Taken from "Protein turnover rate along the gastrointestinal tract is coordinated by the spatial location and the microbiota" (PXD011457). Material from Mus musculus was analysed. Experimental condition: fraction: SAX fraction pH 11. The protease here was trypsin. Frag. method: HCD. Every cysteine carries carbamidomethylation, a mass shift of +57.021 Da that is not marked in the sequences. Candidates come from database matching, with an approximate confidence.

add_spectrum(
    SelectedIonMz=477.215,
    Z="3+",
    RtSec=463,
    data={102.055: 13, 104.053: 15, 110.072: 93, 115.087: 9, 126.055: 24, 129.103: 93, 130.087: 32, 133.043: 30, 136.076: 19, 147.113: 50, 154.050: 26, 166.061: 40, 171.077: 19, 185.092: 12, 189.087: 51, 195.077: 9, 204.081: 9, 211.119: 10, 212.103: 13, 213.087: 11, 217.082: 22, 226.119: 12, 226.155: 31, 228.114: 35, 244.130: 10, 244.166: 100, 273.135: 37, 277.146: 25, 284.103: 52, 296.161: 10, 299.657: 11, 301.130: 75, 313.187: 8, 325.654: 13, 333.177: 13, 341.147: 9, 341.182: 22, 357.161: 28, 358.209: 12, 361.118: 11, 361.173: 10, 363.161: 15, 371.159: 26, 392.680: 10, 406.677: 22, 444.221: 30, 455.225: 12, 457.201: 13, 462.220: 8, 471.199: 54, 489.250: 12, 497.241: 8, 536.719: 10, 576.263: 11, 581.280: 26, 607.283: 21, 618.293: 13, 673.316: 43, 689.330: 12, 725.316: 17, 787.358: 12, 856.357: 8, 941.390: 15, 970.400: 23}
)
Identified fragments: 147.113: y1+ +K, 244.166: y2+ +P, 358.209: y3+ +N, 489.250: y4+ +M, 618.293: y5+ +E, 689.330: y6+ +A, 607.283: y10++, 217.082: b2+ +SE, 444.221: b4+ +AR, 581.280: b5+ +H, 371.159: b6++ +C, 406.677: b7++ +A, 941.390: b8+ +E, 471.199: b8++, 536.719: b9++ +M, 129.103: y1-H2O+, 130.087: y1-NH3+, 226.155: y2-H2O+, 341.182: y3-NH3+, 189.087: a2+, 212.103: internal NP, 361.118: internal CAE, 102.055: imm(E), 104.053: imm(M), 110.072: imm(H), 133.043: imm(C(cam))
Hits:
#1 SEARHCAEMNPK	99%
Formula: C56H92N20O20S2 | Calculated monoisotopic mass: 1428.6238 Da | Matched intensity: 54% | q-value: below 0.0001 | From protein: Regenerating islet-derived protein 4 (Reg4, Q9D8G5) | Location: 123-134 | Species: Mus musculus | Measured neutral mass: 1428.623 Da | Order not fixed by the main ion series: S1-E2, A3-R4
Another precursor seems to contribute: YHPDKNPNEGEK, 3+, precursor 476.56. Ions: 301.130: b2+, 333.177: y3+, 462.220: y4+, 576.263: y5+, 673.316: y6+, 787.358: y7+